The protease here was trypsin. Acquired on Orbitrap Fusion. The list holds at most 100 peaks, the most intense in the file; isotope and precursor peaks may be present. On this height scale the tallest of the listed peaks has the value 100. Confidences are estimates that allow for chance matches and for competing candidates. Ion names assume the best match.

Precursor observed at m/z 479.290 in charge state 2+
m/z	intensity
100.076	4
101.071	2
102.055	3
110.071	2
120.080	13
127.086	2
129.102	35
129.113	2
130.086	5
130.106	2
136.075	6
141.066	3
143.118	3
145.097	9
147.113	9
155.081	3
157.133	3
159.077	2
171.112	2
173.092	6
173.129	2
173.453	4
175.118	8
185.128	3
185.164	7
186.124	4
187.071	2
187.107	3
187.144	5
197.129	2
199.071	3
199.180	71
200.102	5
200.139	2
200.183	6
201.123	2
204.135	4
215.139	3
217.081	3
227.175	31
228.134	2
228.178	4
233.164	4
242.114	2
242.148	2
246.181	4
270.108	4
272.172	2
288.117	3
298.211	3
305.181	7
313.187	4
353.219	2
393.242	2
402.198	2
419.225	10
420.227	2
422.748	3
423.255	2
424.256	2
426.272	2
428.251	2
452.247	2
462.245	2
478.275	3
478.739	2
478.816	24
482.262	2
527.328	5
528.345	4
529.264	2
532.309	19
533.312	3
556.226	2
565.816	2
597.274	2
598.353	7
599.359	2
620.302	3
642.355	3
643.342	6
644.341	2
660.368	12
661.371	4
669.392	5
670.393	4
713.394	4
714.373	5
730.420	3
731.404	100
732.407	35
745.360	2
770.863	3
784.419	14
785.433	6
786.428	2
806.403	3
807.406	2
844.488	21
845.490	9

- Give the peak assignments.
  147.113 y1 +K; 204.135 y2 +G; 305.181 y3 +T; 419.225 y4 +N; 532.309 y5 +L; 660.368 y6 +Q; 731.404 y7 +A; 844.488 y8 +L; 422.748 y8^2; 227.175 b2 +IL; 298.211 b3 +A; 426.272 b4 +Q; 129.102 y1-H2O; 130.086 y1-NH3; 186.124 y2-H2O; 187.107 y2-NH3; 402.198 y4-NH3; 642.355 y6-H2O; 643.342 y6-NH3; 713.394 y7-H2O; 714.373 y7-NH3; 199.180 a2; 141.066 internal TG-H2O; 157.133 internal LA-CO; 159.077 internal TG; 185.128 internal LA; 200.102 internal AQ; 200.139 internal LN-CO; 228.134 internal LN; 242.148 internal QL; 313.187 internal LAQ; 101.071 immonium Q; 130.106 y1-H2O M+1; 200.183 a2 M+1; 228.178 b2 M+1; 420.227 y4 M+1; 533.312 y5 M+1; 644.341 y6-NH3 M+1; 661.371 y6 M+1; 732.407 y7 M+1; 845.490 y8 M+1

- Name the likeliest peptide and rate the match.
  ILAQLNTGK
Assignment confidence: very strong

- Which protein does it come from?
  Methionine--tRNA ligase (metG, A0ABV2FWE5, Enterocloster citroniae), residues 476 to 484 (not unique: other genes encoding it, 1).

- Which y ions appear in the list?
  y1, y2, y3, y4, y5, y6, y7 and y8.

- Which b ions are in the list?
  b2, b3 and b4.

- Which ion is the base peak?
  m/z 731.404 is due to y7, that is, the last 7 residues (AQLNTGK), charge 1+.